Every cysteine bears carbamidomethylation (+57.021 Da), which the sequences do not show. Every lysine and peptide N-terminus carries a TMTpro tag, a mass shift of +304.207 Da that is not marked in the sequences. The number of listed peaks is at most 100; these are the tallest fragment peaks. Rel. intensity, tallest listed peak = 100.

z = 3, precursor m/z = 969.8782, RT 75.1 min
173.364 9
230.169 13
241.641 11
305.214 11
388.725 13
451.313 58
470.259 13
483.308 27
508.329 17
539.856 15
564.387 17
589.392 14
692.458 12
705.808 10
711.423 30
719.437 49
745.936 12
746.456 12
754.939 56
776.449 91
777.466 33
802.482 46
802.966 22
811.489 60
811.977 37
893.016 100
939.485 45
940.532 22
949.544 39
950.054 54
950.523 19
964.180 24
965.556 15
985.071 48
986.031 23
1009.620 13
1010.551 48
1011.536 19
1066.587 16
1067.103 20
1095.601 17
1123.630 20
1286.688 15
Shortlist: {"KLDIVEDSIYIAYGPNGK": "99%"}
Molecular formula: C115[13C]21H218N24[15N]6O38 | Error: -15.4 ppm | Bond coverage: 13 of 17 | Observed mass: 2906.613 Da | Stretches of unproven order: K1-D3, E6-D7, P15-N16
Assigned peaks: 893.016 [b10++], 776.449 [y5+], 811.489 [b9++], 451.313 [y1+], 754.939 [b8++], 719.437 [y4+], 985.071 [b12++], 1010.551 [y7+], 802.482 [b9-H2O++], 949.544 [b11++], 711.423 [b7++], 483.308 [b3++], 940.532 [b11-H2O++], 802.966 [b9-NH3++], 1123.630 [y8+], 508.329 [y2+], 1066.587 [b13++], 539.856 [b4++], 1286.688 [y9+], 589.392 [b5++], 470.259 [y6++], 388.725 [y5++], 745.936 [b8-H2O++], 305.214 [intact tag]

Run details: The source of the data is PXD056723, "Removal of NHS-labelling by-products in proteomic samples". Species listed for the study: Homo sapiens and Bos taurus. Sample details: strain: Expi293; material: cell line tryptic peptides; treatment: Tris quench. Digestion: trypsin. Spectra were recorded on Orbitrap Ascend using HCD fragmentation.